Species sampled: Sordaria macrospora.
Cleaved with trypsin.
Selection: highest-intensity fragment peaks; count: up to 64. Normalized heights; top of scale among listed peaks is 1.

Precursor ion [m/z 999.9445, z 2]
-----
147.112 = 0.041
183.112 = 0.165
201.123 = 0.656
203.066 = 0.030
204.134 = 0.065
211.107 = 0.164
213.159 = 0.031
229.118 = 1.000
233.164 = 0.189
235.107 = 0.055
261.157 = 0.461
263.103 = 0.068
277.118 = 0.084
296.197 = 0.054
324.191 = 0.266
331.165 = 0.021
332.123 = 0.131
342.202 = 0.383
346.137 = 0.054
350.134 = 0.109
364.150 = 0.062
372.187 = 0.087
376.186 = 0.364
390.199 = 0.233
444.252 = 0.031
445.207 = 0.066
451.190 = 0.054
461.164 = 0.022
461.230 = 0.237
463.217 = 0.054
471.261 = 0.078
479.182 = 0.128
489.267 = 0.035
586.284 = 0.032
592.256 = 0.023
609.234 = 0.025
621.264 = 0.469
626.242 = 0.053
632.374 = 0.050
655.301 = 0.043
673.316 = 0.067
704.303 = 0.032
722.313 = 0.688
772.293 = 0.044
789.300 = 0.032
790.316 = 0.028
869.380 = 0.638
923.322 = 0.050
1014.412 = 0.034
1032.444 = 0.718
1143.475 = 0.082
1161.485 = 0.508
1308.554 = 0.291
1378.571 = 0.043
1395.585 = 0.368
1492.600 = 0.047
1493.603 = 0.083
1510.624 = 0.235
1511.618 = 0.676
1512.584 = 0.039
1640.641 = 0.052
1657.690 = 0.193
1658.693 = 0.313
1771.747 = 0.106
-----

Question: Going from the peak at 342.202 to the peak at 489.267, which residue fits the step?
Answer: Between the peaks lies a gap of 147.065, matching phenylalanine (F), for which the residue mass is 147.068.

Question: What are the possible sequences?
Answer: EVLFDSFEYFTC[Carbamidomethyl]AEGGK
Certainty: 0.99

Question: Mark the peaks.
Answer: 147.11 = y1, 204.13 = y2, 261.16 = y3, 390.20 = y4, 461.23 = y5, 621.26 = y6, 722.31 = y7, 869.38 = y8, 1032.44 = y9, 1161.49 = y10, 1308.55 = y11, 1395.59 = y12, 1510.62 = y13, 1657.69 = y14, 229.12 = b2, 342.20 = b3, 489.27 = b4, 372.19 = y4-H2O, 704.30 = y7-H2O, 1143.48 = y10-H2O, 1378.57 = y12-NH3, 1492.60 = y13-H2O, 1640.64 = y14-NH3, 211.11 = b2-H2O, 324.19 = b3-H2O, 471.26 = b4-H2O, 586.28 = b5-H2O, 673.32 = b6-H2O, 201.12 = a2, 203.07 = internal DS, 213.16 = internal VL, 235.11 = internal SF, 263.10 = internal FD, 277.12 = internal FE, 332.12 = internal FDS-H2O, 346.14 = internal SFE-H2O, 350.13 = internal FDS, 364.15 = internal SFE, 376.19 = internal LFD, 463.22 = internal LFDS, 1493.60 = y13-H2O isotope, 1658.69 = y14 isotope

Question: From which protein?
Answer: 1,3-beta-glucanosyltransferase (SMACR_06772, A0A8S8ZPZ2), residues 202 to 218.

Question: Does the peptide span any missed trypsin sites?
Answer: Count: 0.

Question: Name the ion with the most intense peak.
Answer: You are looking at b2 at m/z 229.118, which corresponds to the first 2 residues (EV), charge 1+.